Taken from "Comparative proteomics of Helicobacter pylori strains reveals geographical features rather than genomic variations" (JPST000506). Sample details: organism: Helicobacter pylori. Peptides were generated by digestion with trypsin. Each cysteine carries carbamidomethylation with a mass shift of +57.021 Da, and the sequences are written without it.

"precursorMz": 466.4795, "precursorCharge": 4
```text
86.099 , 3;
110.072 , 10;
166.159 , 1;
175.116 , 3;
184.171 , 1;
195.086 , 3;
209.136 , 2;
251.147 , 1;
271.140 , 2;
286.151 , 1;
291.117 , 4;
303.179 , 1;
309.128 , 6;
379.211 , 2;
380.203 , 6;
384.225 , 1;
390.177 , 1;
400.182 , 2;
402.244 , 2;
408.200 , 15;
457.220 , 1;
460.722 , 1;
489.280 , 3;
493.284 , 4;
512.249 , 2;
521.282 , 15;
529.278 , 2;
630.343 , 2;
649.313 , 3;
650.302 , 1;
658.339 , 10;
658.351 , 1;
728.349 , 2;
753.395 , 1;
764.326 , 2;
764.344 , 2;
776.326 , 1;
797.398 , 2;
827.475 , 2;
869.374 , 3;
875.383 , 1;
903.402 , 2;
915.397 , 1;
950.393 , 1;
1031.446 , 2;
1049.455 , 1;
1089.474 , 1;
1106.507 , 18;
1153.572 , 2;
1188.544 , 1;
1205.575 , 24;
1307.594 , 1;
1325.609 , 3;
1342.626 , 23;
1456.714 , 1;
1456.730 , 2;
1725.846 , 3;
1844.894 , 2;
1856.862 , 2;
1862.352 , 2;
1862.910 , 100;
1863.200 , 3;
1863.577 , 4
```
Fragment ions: 175.116 y1+ +R | 303.179 y2+ +Q | 402.244 y3+ +V | 489.280 y4+ +S | 649.313 y5+ +C | 764.344 y6+ +D | 460.722 y7++ +R | 1049.455 y8+ +E | 1106.507 y9+ +G | 1205.575 y10+ +V | 1342.626 y11+ +H | 728.349 y12++ +I | 1725.846 y15+ +GNV | 195.086 b2+ +HG | 309.128 b3+ +N | 408.200 b4+ +V | 521.282 b5+ +I | 658.339 b6+ +H | 379.211 b7++ +V | 286.151 y2-NH3+ | 903.402 y7-NH3+ | 1031.446 y8-H2O+ | 1089.474 y9-NH3+ | 1188.544 y10-NH3+ | 1325.609 y11-NH3+ | 291.117 b3-H2O+ | 390.177 b4-H2O+ | 797.398 b8-NH3+ | 380.203 a4+ | 493.284 a5+ | 630.343 a6+ | 1862.910 precursor+ | 251.147 internal-IH | 271.140 internal-GNV | 384.225 internal-GNVI | 86.099 immonium L/I | 110.072 immonium H
Top candidate: HGNVIHVGERDCSVQR (99%)
Precursor error: -4.1 ppm
Matched intensity: 87%
Cleavages seen: 15 of 15
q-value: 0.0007
Stretches of unproven order: none